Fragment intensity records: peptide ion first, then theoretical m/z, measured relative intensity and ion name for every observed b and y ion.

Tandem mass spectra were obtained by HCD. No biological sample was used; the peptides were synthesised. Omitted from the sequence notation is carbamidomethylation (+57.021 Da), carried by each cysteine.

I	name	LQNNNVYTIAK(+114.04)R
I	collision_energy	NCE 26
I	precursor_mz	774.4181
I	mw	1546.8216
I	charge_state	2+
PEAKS
175.119|27.0 (y1)
242.150|23.0 (b2)
417.257|12.0 (y2)
488.294|41.0 (y3)
601.378|11.0 (y4)
653.847|22.0 (y10^2)
683.347|21.0 (b6)
702.426|33.0 (y5)
717.876|23.0 (y11^2)
865.489|100.0 (y6)
964.557|24.0 (y7)
1078.600|18.0 (y8)
1192.643|17.0 (y9)
1306.686|43.0 (y10)

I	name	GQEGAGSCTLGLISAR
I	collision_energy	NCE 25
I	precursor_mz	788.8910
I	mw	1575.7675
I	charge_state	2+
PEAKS
175.119|10.0 (y1)
186.087|36.0 (b2)
246.156|10.0 (y2)
315.130|19.0 (b3)
333.188|64.0 (y3)
372.151|6.0 (b4)
443.188|24.0 (b5)
446.272|34.0 (y4)
500.210|5.0 (b6)
559.356|11.0 (y5)
587.242|6.0 (b7)
603.319|2.0 (y12^2)
616.378|52.0 (y6)
631.830|16.0 (y13^2)
696.351|48.0 (y14^2)
729.462|21.0 (y7)
747.273|3.0 (b8)
760.380|4.0 (y15^2)
830.509|24.0 (y8)
848.320|4.0 (b9)
961.404|11.0 (b10)
990.540|35.0 (y9)
1018.426|2.0 (b11)
1077.572|29.0 (y10)
1131.510|12.0 (b12)
1134.594|100.0 (y11)
1205.631|19.0 (y12)
1244.594|18.0 (b13)
1262.652|45.0 (y13)
1391.695|20.0 (y14)

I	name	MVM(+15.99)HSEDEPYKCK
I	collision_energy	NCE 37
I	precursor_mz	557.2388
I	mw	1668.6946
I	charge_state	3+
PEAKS
147.113|25.0 (y1)
231.116|29.0 (b2)
307.143|100.0 (y2)
348.181|57.0 (y5^2)
378.152|10.0 (b3)
423.660|10.0 (b7^2)
435.238|42.0 (y3)
470.216|8.0 (y7^2)
578.253|9.0 (y9^2)
598.302|46.0 (y4)
602.242|9.0 (b5)
646.782|26.0 (y10^2)
695.354|75.0 (y5)
720.300|10.0 (y11^2)
824.397|10.0 (y6)
846.312|20.0 (b7)
939.424|18.0 (y7)
1068.467|8.0 (y8)
1155.499|24.0 (y9)

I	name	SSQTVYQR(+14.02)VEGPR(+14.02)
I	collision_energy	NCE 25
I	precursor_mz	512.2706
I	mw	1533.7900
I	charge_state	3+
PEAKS
175.071|9.0 (b2)
303.130|2.0 (b3)
343.209|4.0 (y3)
371.222|5.0 (y6^2)
404.178|4.0 (b4)
435.251|10.0 (y7^2)
472.251|3.0 (y4)
503.246|2.0 (b5)
516.783|64.0 (y8^2)
566.317|39.0 (y9^2)
571.320|1.0 (y5)
616.841|100.0 (y10^2)
680.870|52.0 (y11^2)
724.386|4.0 (y12^2)

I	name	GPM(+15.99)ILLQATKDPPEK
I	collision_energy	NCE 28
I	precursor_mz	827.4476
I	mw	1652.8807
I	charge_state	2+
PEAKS
147.113|2.0 (y1)
302.117|5.0 (b3)
373.208|5.0 (y3)
415.201|7.0 (b4)
470.261|100.0 (y4)
528.285|8.0 (b5)
585.288|3.0 (y5)
641.369|5.0 (b6)
713.383|2.0 (y6)
769.428|2.0 (b7)
814.430|4.0 (y7)
840.465|3.0 (b8)
885.468|7.0 (y8)
941.512|1.0 (b9)
1013.526|8.0 (y9)
1126.610|11.0 (y10)
1184.634|38.0 (b11)
1239.694|7.0 (y11)
1352.778|2.0 (y12)

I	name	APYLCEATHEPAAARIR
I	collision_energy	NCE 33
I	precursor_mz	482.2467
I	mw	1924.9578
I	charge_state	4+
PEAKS
169.097|20.0 (b2)
175.119|10.0 (y1)
288.203|2.0 (y2)
332.160|5.0 (b3)
340.861|14.0 (y9^3)
374.544|5.0 (y10^3)
377.738|64.0 (y7^2)
398.223|6.0 (y11^3)
441.237|2.0 (y12^3)
442.259|23.0 (y8^2)
445.245|2.0 (b4)
494.581|45.0 (y13^3)
510.789|39.0 (y9^2)
515.341|1.0 (y4)
532.275|44.0 (y14^3)
561.312|35.0 (y10^2)
586.378|2.0 (y5)
586.630|28.0 (y15^3)
596.831|49.0 (y11^2)
605.275|1.0 (b5)
618.981|6.0 (y16^3)
635.282|2.0 (b11^2)
657.415|1.0 (y6)
661.352|58.0 (y12^2)
734.318|4.0 (b6)
741.368|100.0 (y13^2)
754.468|23.0 (y7)
797.910|25.0 (y14^2)
879.441|6.0 (y15^2)
883.511|3.0 (y8)
1020.570|1.0 (y9)

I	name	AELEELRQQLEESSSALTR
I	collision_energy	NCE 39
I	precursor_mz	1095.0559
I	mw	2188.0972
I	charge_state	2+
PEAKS
175.119|100.0 (y1)
201.087|65.0 (b2)
276.167|13.0 (y2)
314.171|29.0 (b3)
389.251|9.0 (y3)
443.214|15.0 (b4)
460.288|12.0 (y4)
547.320|8.0 (y5)
572.256|10.0 (b5)
634.352|9.0 (y6)
721.384|35.0 (y7)
809.431|18.0 (y14^2)
841.441|11.0 (b7)
850.427|22.0 (y8)
873.953|11.0 (y15^2)
979.469|17.0 (y9)
995.016|8.0 (y17^2)
1092.553|15.0 (y10)
1097.559|9.0 (b9)
1220.612|14.0 (y11)
1339.685|12.0 (b11)
1348.670|20.0 (y12)

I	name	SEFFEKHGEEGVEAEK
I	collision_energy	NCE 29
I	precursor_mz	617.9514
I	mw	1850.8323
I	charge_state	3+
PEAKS
147.113|23.0 (y1)
217.082|77.0 (b2)
276.155|4.0 (y2)
347.193|15.0 (y3)
364.150|14.0 (b3)
476.235|8.0 (y4)
542.749|24.0 (y10^2)
606.796|16.0 (y11^2)
632.325|16.0 (y6)
671.318|39.0 (y12^2)
688.810|2.0 (b12^2)
744.852|73.0 (y13^2)
753.331|3.0 (b13^2)
761.368|9.0 (y7)
788.849|3.0 (b14^2)
818.386|100.0 (y14^2)
853.371|3.0 (b15^2)
947.432|32.0 (y9)
1084.491|27.0 (y10)

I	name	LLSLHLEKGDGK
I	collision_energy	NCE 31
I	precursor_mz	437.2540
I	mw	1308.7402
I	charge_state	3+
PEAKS
147.113|8.0 (y1)
204.134|44.0 (y2)
227.175|15.0 (b2)
314.207|2.0 (b3)
319.161|3.0 (y3)
376.183|12.0 (y4)
442.235|87.0 (y8^2)
498.777|16.0 (y9^2)
504.278|14.0 (y5)
542.293|100.0 (y10^2)
553.814|1.0 (b10^2)
564.350|4.0 (b5)
598.835|63.0 (y11^2)
633.320|25.0 (y6)
746.404|43.0 (y7)
883.463|20.0 (y8)
996.547|3.0 (y9)

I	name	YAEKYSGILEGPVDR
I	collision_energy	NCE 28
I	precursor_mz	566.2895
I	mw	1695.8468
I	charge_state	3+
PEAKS
175.119|8.0 (y1)
235.108|6.0 (b2)
243.637|14.0 (y4^2)
272.148|7.0 (y5^2)
290.146|12.0 (y2)
336.669|1.0 (y6^2)
364.150|2.0 (b3)
389.214|6.0 (y3)
393.211|10.0 (y7^2)
400.185|2.0 (b7^2)
456.727|4.0 (b8^2)
486.267|34.0 (y4)
492.245|2.0 (b4)
513.269|5.0 (b9^2)
543.289|100.0 (y5)
577.790|3.0 (b10^2)
655.309|5.0 (b5)
667.359|1.0 (y12^2)
672.331|72.0 (y6)
731.880|6.0 (y13^2)
742.341|2.0 (b6)
767.399|6.0 (y14^2)
785.415|24.0 (y7)
799.362|24.0 (b7)
912.446|64.0 (b8)
1025.530|13.0 (b9)
1154.573|2.0 (b10)
1205.616|1.0 (y11)
1211.594|2.0 (b11)

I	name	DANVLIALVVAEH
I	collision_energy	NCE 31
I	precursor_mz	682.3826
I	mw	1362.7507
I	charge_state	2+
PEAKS
156.077|32.0 (y1)
187.071|20.0 (b2)
285.119|15.0 (y2)
301.114|100.0 (b3)
356.156|37.0 (y3)
400.183|72.0 (b4)
455.225|32.0 (y4)
513.267|29.0 (b5)
554.293|25.0 (y5)
626.351|7.0 (b6)
667.377|24.0 (y6)
697.388|7.0 (b7)
738.414|63.0 (y7)
810.472|5.0 (b8)
851.499|69.0 (y8)
909.540|2.0 (b9)
964.583|69.0 (y9)
1063.651|7.0 (y10)
1177.694|2.0 (y11)

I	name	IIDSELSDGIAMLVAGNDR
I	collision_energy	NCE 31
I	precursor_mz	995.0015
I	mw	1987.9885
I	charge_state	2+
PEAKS
175.119|36.0 (y1)
227.175|25.0 (b2)
290.146|6.0 (y2)
342.202|26.0 (b3)
404.189|5.0 (y3)
429.234|7.0 (b4)
461.210|42.0 (y4)
530.284|11.0 (y10^2)
532.247|75.0 (y5)
558.277|39.0 (b5)
631.316|49.0 (y6)
671.361|7.0 (b6)
744.400|42.0 (y7)
873.420|5.0 (b8)
875.440|38.0 (y8)
930.441|13.0 (b9)
946.477|100.0 (y9)
1043.526|5.0 (b10)
1059.562|14.0 (y10)
1114.563|7.0 (b11)
1116.583|66.0 (y11)
1231.610|39.0 (y12)
1318.642|93.0 (y13)
1431.726|38.0 (y14)
1560.769|6.0 (y15)
1647.801|8.0 (y16)
1762.828|14.0 (y17)